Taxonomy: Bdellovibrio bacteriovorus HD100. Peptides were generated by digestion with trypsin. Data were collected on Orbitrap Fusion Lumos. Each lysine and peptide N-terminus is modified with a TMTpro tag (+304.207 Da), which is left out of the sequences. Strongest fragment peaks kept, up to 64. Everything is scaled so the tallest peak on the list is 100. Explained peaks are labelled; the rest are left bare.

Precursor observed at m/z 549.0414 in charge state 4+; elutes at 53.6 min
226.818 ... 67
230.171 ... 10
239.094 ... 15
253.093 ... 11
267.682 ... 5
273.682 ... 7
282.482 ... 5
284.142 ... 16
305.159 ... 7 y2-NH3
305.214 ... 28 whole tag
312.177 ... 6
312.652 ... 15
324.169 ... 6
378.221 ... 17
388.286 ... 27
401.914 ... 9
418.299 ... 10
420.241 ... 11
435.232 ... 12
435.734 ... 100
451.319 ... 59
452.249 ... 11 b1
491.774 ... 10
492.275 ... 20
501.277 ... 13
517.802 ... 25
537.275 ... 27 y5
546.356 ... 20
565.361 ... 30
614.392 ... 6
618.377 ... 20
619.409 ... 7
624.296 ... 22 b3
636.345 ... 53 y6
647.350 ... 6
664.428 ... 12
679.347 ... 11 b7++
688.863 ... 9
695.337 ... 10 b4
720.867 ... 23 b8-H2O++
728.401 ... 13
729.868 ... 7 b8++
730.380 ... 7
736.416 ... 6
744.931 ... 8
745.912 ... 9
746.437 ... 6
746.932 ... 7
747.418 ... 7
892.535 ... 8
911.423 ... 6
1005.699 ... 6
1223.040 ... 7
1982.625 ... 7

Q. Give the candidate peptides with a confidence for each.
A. M[Oxidation]DGADDKTVVGASFR [very strong]

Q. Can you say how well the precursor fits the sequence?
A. Against the calculated m/z of 549.0421, the error is -1.3 ppm.

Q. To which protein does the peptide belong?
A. Outer membrane protein beta-barrel domain-containing protein (Bd3340, Q6MI35), residues 106 to 120.

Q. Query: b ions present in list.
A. b1, b3, b4, b7 and b8.